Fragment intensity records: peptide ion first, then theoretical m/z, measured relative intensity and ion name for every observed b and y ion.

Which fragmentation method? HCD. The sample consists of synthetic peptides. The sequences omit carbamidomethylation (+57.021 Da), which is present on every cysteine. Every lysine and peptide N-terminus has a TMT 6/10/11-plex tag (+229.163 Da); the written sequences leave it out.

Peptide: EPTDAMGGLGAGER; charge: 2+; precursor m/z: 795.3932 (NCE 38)
[175.119,420] (y1)
[304.162,20] (y2)
[359.213,1000] (b1)
[361.183,50] (y3)
[432.220,50] (y4)
[456.266,40] (b2)
[489.242,90] (y5)
[557.313,30] (b3)
[602.326,40] (y6)
[659.347,70] (y7)
[672.340,410] (b4)
[716.369,140] (y8)
[743.377,180] (b5)
[847.409,110] (y9)
[874.418,60] (b6)
[918.446,680] (y10)
[931.439,40] (b7)
[988.461,180] (b8)
[1033.473,70] (y11)
[1101.545,40] (b9)
[1134.521,50] (y12)
[1158.566,30] (b10)
[1229.603,20] (b11)
[1231.574,540] (y13)
[1415.667,30] (b13)

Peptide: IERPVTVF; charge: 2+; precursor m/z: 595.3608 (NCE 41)
[166.086,286] (y1)
[265.155,122] (y2)
[343.254,449] (b1)
[363.229,61] (b4^2)
[412.763,122] (b5^2)
[463.287,265] (b6^2)
[472.297,1000] (b2)
[512.821,102] (b7^2)
[562.324,122] (y5)
[628.398,82] (b3)
[718.425,204] (y6)
[725.451,61] (b4)
[824.519,61] (b5)
[847.467,224] (y7)
[925.567,82] (b6)

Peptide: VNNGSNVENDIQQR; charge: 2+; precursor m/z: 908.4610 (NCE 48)
[175.119,940] (y1)
[303.178,250] (y2)
[329.239,730] (b1)
[431.236,140] (y3)
[443.282,530] (b2)
[544.320,1000] (y4)
[557.324,250] (b3)
[614.346,260] (b4)
[659.347,80] (y5)
[701.378,260] (b5)
[773.390,110] (y6)
[815.421,570] (b6)
[902.433,40] (y7)
[914.489,70] (b7)
[1001.501,40] (y8)
[1043.532,20] (b8)
[1272.602,50] (b10)

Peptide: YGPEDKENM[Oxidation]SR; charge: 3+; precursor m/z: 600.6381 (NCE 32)
[175.119,200] (y1)
[393.234,200] (b1)
[450.255,100] (b2)
[505.269,500] (y6^2)
[574.821,200] (b6^2)
[639.343,300] (b7^2)
[676.350,100] (b4)
[696.364,200] (b8^2)
[704.340,200] (y10^2)
[791.377,1000] (b5)
[813.398,200] (b10^2)

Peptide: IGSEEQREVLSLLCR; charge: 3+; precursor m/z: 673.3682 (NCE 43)
[175.119,1000] (y1)
[335.150,200] (y2)
[343.254,320] (b1)
[400.276,180] (b2)
[448.234,160] (y3)
[487.308,250] (b3)
[515.280,110] (b7^2)
[561.318,110] (y4)
[573.327,30] (y9^2)
[579.801,130] (b8^2)
[616.350,430] (b4)
[629.335,160] (b9^2)
[637.356,250] (y10^2)
[648.350,320] (y5)
[685.878,130] (b10^2)
[701.877,60] (y11^2)
[729.393,310] (b11^2)
[745.393,270] (b5)
[761.434,260] (y6)
[766.398,10] (y12^2)
[785.936,90] (b12^2)
[809.914,10] (y13^2)
[838.425,90] (y14^2)
[842.478,50] (b13^2)
[860.502,170] (y7)
[873.452,70] (b6)
[922.493,70] (b14^2)
[989.545,140] (y8)
[1257.664,20] (b9)

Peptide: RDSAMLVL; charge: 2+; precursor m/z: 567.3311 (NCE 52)
[132.102,212] (y1)
[231.170,537] (y2)
[330.187,575] (b4^2)
[344.254,537] (y3)
[386.271,337] (b1)
[395.708,300] (b5^2)
[501.298,175] (b2)
[588.330,400] (b3)
[659.367,1000] (b4)
[748.391,62] (y7)
[790.408,475] (b5)